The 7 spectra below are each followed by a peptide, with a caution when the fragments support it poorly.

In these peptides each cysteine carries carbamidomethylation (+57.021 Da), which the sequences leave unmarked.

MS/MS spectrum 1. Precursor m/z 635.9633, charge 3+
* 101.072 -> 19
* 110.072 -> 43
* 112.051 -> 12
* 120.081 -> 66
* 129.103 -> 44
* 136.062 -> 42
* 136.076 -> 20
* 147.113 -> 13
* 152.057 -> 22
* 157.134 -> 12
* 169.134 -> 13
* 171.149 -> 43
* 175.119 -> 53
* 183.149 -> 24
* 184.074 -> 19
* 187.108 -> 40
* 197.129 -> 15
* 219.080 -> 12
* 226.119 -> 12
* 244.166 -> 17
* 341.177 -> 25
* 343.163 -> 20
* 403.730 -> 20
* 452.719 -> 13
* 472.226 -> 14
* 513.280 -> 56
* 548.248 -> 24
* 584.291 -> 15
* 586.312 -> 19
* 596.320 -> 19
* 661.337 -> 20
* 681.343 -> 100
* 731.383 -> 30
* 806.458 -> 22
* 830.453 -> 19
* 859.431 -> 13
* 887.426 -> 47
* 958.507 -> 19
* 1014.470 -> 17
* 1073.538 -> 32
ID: S(+79.97)RPQSSGGFGAIPTNHGR 50% or SRPQS(+79.97)SGGFGAIPTNHGR 20% or SRPQSS(+79.97)GGFGAIPTNHGR 15%
From protein: non-specific serine/threonine protein kinase (stk-50, Q7RVX6); Protein positions: 130-147
What each peak is for the leading candidate:
* 101.072 -> 19 imm. Q
* 110.072 -> 43 imm. H
* 112.051 -> 12 ?
* 120.081 -> 66 imm. F
* 129.103 -> 44 ?
* 136.062 -> 42 ?
* 136.076 -> 20 ?
* 147.113 -> 13 ?
* 152.057 -> 22 ?
* 157.134 -> 12 ?
* 169.134 -> 13 ?
* 171.149 -> 43 ?
* 175.119 -> 53 y_1
* 183.149 -> 24 ?
* 184.074 -> 19 ?
* 187.108 -> 40 ?
* 197.129 -> 15 ?
* 219.080 -> 12 ?
* 226.119 -> 12 ?
* 244.166 -> 17 ?
* 341.177 -> 25 y_6++
* 343.163 -> 20 ?
* 403.730 -> 20 ?
* 452.719 -> 13 ?
* 472.226 -> 14 b_10-H3PO4++
* 513.280 -> 56 ?
* 548.248 -> 24 ?
* 584.291 -> 15 y_5
* 586.312 -> 19 ?
* 596.320 -> 19 ?
* 661.337 -> 20 ?
* 681.343 -> 100 y_6
* 731.383 -> 30 ?
* 806.458 -> 22 ?
* 830.453 -> 19 ?
* 859.431 -> 13 ?
* 887.426 -> 47 ?
* 958.507 -> 19 ?
* 1014.470 -> 17 b_11-H3PO4
* 1073.538 -> 32 ?

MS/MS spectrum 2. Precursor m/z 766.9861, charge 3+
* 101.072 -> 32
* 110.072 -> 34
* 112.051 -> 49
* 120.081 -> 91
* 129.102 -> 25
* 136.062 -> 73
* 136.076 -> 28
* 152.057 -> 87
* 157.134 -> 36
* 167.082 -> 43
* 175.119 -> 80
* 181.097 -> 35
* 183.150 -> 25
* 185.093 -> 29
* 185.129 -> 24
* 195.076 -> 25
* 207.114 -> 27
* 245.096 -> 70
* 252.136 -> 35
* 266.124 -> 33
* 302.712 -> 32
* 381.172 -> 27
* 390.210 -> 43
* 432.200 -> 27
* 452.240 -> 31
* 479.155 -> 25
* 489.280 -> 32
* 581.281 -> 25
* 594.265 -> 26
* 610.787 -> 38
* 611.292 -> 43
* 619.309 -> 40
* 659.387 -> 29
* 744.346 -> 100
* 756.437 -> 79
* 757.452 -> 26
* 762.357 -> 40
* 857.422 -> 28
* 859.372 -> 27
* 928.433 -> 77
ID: HQPS(+79.97)PPVSFSQPS(+79.97)PAGSMGSR picked at isotope +1 80%
What each peak is:
* 101.072 -> 32 imm. Q
* 110.072 -> 34 imm. H
* 112.051 -> 49 ?
* 120.081 -> 91 imm. F
* 129.102 -> 25 ?
* 136.062 -> 73 ?
* 136.076 -> 28 ?
* 152.057 -> 87 ?
* 157.134 -> 36 ?
* 167.082 -> 43 ?
* 175.119 -> 80 y_1
* 181.097 -> 35 ?
* 183.150 -> 25 ?
* 185.093 -> 29 ?
* 185.129 -> 24 ?
* 195.076 -> 25 ?
* 207.114 -> 27 ?
* 245.096 -> 70 ?
* 252.136 -> 35 ?
* 266.124 -> 33 b_2
* 302.712 -> 32 ?
* 381.172 -> 27 ?
* 390.210 -> 43 ?
* 432.200 -> 27 b_4-H3PO4
* 452.240 -> 31 ?
* 479.155 -> 25 ?
* 489.280 -> 32 ?
* 581.281 -> 25 ?
* 594.265 -> 26 y_6
* 610.787 -> 38 ?
* 611.292 -> 43 ?
* 619.309 -> 40 ?
* 659.387 -> 29 ?
* 744.346 -> 100 y_8-H2O
* 756.437 -> 79 ?
* 757.452 -> 26 ?
* 762.357 -> 40 y_8
* 857.422 -> 28 ?
* 859.372 -> 27 ?
* 928.433 -> 77 y_10-H3PO4

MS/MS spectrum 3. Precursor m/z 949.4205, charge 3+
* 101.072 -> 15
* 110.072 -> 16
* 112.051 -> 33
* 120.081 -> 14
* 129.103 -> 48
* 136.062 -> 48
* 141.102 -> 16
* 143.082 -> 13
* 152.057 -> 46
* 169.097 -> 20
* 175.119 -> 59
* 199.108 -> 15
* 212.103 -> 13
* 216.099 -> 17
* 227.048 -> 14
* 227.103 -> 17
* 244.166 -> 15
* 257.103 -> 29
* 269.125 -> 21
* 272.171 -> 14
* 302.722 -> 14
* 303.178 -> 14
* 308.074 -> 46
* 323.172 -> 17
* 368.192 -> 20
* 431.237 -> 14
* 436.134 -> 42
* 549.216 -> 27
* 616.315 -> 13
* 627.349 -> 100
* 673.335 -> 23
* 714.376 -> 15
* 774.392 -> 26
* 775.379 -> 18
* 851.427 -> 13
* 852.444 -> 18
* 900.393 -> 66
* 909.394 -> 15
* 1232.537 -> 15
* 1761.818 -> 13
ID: VGAGTPVTSDAVSDASVMT(+79.97)DETGGQQQR picked at isotope +2 80%
What each peak is:
* 101.072 -> 15 imm. Q
* 110.072 -> 16 ?
* 112.051 -> 33 ?
* 120.081 -> 14 ?
* 129.103 -> 48 a_2
* 136.062 -> 48 ?
* 141.102 -> 16 ?
* 143.082 -> 13 ?
* 152.057 -> 46 ?
* 169.097 -> 20 ?
* 175.119 -> 59 y_1
* 199.108 -> 15 ?
* 212.103 -> 13 ?
* 216.099 -> 17 internal TGG
* 227.048 -> 14 ?
* 227.103 -> 17 ?
* 244.166 -> 15 ?
* 257.103 -> 29 ?
* 269.125 -> 21 ?
* 272.171 -> 14 ?
* 302.722 -> 14 ?
* 303.178 -> 14 y_2
* 308.074 -> 46 ?
* 323.172 -> 17 ?
* 368.192 -> 20 b_5-H2O
* 431.237 -> 14 y_3
* 436.134 -> 42 ?
* 549.216 -> 27 ?
* 616.315 -> 13 y_5
* 627.349 -> 100 ?
* 673.335 -> 23 y_6
* 714.376 -> 15 ?
* 774.392 -> 26 y_7
* 775.379 -> 18 ?
* 851.427 -> 13 ?
* 852.444 -> 18 ?
* 900.393 -> 66 ?
* 909.394 -> 15 ?
* 1232.537 -> 15 y_11-H3PO4
* 1761.818 -> 13 ?

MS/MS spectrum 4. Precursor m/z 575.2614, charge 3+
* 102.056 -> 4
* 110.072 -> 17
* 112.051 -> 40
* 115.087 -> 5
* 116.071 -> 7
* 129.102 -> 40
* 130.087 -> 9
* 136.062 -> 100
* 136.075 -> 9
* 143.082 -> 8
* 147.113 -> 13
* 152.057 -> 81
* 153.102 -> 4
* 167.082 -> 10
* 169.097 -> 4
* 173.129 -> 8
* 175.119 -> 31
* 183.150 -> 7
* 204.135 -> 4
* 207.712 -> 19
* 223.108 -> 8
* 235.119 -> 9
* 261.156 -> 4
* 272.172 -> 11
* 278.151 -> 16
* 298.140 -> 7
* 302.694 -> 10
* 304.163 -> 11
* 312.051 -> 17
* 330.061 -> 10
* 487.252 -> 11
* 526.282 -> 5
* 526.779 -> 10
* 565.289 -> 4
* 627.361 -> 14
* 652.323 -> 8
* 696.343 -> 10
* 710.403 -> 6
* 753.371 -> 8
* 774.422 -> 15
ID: KGSVS(+79.97)DPAVEGEPENK picked at isotope +1 25% or KGS(+79.97)VSDPAVEGEPENK picked at isotope +1 15% or DEPS(+79.97)LEEAQTTPAKK 10%
What each peak is for the leading candidate:
* 102.056 -> 4 imm. E
* 110.072 -> 17 ?
* 112.051 -> 40 ?
* 115.087 -> 5 ?
* 116.071 -> 7 ?
* 129.102 -> 40 y_1-H2O
* 130.087 -> 9 y_1-NH3
* 136.062 -> 100 ?
* 136.075 -> 9 ?
* 143.082 -> 8 ?
* 147.113 -> 13 y_1
* 152.057 -> 81 ?
* 153.102 -> 4 ?
* 167.082 -> 10 ?
* 169.097 -> 4 b_2-NH3
* 173.129 -> 8 ?
* 175.119 -> 31 ?
* 183.150 -> 7 ?
* 204.135 -> 4 ?
* 207.712 -> 19 ?
* 223.108 -> 8 ?
* 235.119 -> 9 ?
* 261.156 -> 4 y_2
* 272.172 -> 11 ?
* 278.151 -> 16 ?
* 298.140 -> 7 ?
* 302.694 -> 10 ?
* 304.163 -> 11 ?
* 312.051 -> 17 ?
* 330.061 -> 10 ?
* 487.252 -> 11 y_4
* 526.282 -> 5 ?
* 526.779 -> 10 ?
* 565.289 -> 4 ?
* 627.361 -> 14 ?
* 652.323 -> 8 ?
* 696.343 -> 10 ?
* 710.403 -> 6 ?
* 753.371 -> 8 ?
* 774.422 -> 15 ?

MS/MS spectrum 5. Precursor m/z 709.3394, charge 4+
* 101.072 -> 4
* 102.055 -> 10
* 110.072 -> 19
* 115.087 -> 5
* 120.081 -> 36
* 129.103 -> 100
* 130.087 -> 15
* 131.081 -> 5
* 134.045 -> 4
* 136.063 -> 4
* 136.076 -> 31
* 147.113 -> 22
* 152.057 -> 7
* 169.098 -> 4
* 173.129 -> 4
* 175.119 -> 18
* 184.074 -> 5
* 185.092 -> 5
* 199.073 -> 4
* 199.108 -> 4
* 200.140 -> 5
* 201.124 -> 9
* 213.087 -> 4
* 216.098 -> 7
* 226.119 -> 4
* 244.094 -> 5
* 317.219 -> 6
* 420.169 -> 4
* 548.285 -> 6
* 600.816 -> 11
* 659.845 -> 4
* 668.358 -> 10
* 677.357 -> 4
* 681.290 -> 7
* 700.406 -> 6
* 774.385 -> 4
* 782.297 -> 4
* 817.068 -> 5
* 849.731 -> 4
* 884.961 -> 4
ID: SAKPEGGRDS(+79.97)PALTADERPSTPSEGLK picked at isotope +1 40% or S(+79.97)AKPEGGRDSPALTADERPSTPSEGLK picked at isotope +1 15%
What each peak is for the leading candidate:
* 101.072 -> 4 ?
* 102.055 -> 10 imm. E
* 110.072 -> 19 ?
* 115.087 -> 5 ?
* 120.081 -> 36 ?
* 129.103 -> 100 y_1-H2O
* 130.087 -> 15 y_1-NH3
* 131.081 -> 5 a_2
* 134.045 -> 4 ?
* 136.063 -> 4 ?
* 136.076 -> 31 ?
* 147.113 -> 22 y_1
* 152.057 -> 7 ?
* 169.098 -> 4 ?
* 173.129 -> 4 ?
* 175.119 -> 18 ?
* 184.074 -> 5 ?
* 185.092 -> 5 ?
* 199.073 -> 4 ?
* 199.108 -> 4 ?
* 200.140 -> 5 ?
* 201.124 -> 9 ?
* 213.087 -> 4 ?
* 216.098 -> 7 ?
* 226.119 -> 4 ?
* 244.094 -> 5 ?
* 317.219 -> 6 y_3
* 420.169 -> 4 ?
* 548.285 -> 6 ?
* 600.816 -> 11 y_11++
* 659.845 -> 4 ?
* 668.358 -> 10 ?
* 677.357 -> 4 ?
* 681.290 -> 7 ?
* 700.406 -> 6 ?
* 774.385 -> 4 ?
* 782.297 -> 4 ?
* 817.068 -> 5 ?
* 849.731 -> 4 y_24+++
* 884.961 -> 4 y_17++

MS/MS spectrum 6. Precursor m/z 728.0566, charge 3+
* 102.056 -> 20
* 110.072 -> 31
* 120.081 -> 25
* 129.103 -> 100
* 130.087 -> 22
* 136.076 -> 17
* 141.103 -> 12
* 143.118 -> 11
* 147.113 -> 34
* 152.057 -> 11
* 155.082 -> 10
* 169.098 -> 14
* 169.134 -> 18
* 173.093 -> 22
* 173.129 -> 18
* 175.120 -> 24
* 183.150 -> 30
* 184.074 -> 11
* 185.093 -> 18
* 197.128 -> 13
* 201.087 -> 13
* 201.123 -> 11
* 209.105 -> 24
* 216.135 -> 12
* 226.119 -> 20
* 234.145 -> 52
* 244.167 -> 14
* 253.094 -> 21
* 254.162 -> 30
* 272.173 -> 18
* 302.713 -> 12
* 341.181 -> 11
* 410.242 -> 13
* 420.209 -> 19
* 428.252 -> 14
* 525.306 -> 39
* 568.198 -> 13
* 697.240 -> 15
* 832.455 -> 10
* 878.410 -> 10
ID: RPS(+79.97)TATLNKPVTAPAAPPPSK picked at isotope +1 20% or RPSTATLNKPVT(+79.97)APAAPPPSK picked at isotope +1 15% or RPST(+79.97)ATLNKPVTAPAAPPPSK picked at isotope +1 10% or RPSTAT(+79.97)LNKPVTAPAAPPPSK picked at isotope +1 10%
What each peak is for the leading candidate:
* 102.056 -> 20 ?
* 110.072 -> 31 ?
* 120.081 -> 25 ?
* 129.103 -> 100 y_1-H2O
* 130.087 -> 22 y_1-NH3
* 136.076 -> 17 ?
* 141.103 -> 12 ?
* 143.118 -> 11 ?
* 147.113 -> 34 y_1
* 152.057 -> 11 ?
* 155.082 -> 10 ?
* 169.098 -> 14 ?
* 169.134 -> 18 ?
* 173.093 -> 22 ?
* 173.129 -> 18 ?
* 175.120 -> 24 ?
* 183.150 -> 30 ?
* 184.074 -> 11 ?
* 185.093 -> 18 ?
* 197.128 -> 13 ?
* 201.087 -> 13 ?
* 201.123 -> 11 ?
* 209.105 -> 24 ?
* 216.135 -> 12 y_2-H2O
* 226.119 -> 20 ?
* 234.145 -> 52 y_2
* 244.167 -> 14 ?
* 253.094 -> 21 b_4-NH3++
* 254.162 -> 30 b_2
* 272.173 -> 18 ?
* 302.713 -> 12 ?
* 341.181 -> 11 internal TAPA
* 410.242 -> 13 y_4-H2O
* 420.209 -> 19 ?
* 428.252 -> 14 y_4
* 525.306 -> 39 y_5
* 568.198 -> 13 ?
* 697.240 -> 15 ?
* 832.455 -> 10 ?
* 878.410 -> 10 ?

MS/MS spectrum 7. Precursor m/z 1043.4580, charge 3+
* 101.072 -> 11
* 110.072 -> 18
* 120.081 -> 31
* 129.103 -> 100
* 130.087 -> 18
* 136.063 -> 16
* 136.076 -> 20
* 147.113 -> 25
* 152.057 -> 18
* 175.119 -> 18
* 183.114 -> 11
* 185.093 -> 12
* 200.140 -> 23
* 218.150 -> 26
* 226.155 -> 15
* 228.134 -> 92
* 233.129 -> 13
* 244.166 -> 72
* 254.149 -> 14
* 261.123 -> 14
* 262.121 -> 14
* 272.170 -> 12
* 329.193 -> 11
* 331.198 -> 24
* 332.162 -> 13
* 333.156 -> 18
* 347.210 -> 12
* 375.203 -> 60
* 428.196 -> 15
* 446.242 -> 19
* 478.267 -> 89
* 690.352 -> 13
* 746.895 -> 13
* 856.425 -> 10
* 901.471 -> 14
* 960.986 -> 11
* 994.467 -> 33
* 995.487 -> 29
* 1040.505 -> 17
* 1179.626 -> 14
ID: INFAKPPSASNT(+79.97)PGHDGAFPSPS(+79.97)PDPYAK picked at isotope +1 30% or INFAKPPSASNT(+79.97)PGHDGAFPS(+79.97)PSPDPYAK picked at isotope +1 20% or INFAKPPS(+79.97)ASNTPGHDGAFPSPS(+79.97)PDPYAK picked at isotope +1 10% or INFAKPPSAS(+79.97)NTPGHDGAFPSPS(+79.97)PDPYAK picked at isotope +1 10%
What each peak is for the leading candidate:
* 101.072 -> 11 ?
* 110.072 -> 18 imm. H
* 120.081 -> 31 imm. F
* 129.103 -> 100 y_1-H2O
* 130.087 -> 18 y_1-NH3
* 136.063 -> 16 ?
* 136.076 -> 20 imm. Y
* 147.113 -> 25 y_1
* 152.057 -> 18 ?
* 175.119 -> 18 ?
* 183.114 -> 11 ?
* 185.093 -> 12 internal PS
* 200.140 -> 23 a_2
* 218.150 -> 26 y_2
* 226.155 -> 15 internal KP
* 228.134 -> 92 b_2
* 233.129 -> 13 internal PY-CO
* 244.166 -> 72 ?
* 254.149 -> 14 ?
* 261.123 -> 14 internal PY
* 262.121 -> 14 internal NF
* 272.170 -> 12 ?
* 329.193 -> 11 ?
* 331.198 -> 24 ?
* 332.162 -> 13 internal FPS
* 333.156 -> 18 internal NFA
* 347.210 -> 12 a_3
* 375.203 -> 60 b_3
* 428.196 -> 15 ?
* 446.242 -> 19 b_4
* 478.267 -> 89 y_4
* 690.352 -> 13 y_6
* 746.895 -> 13 ?
* 856.425 -> 10 y_8-H3PO4
* 901.471 -> 14 ?
* 960.986 -> 11 ?
* 994.467 -> 33 ?
* 995.487 -> 29 ?
* 1040.505 -> 17 y_10-H3PO4
* 1179.626 -> 14 ?

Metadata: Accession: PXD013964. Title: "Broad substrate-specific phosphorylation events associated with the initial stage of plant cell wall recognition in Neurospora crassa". Sample source (organism): Neurospora crassa. The sample was digested using trypsin. Which instrument? Q Exactive.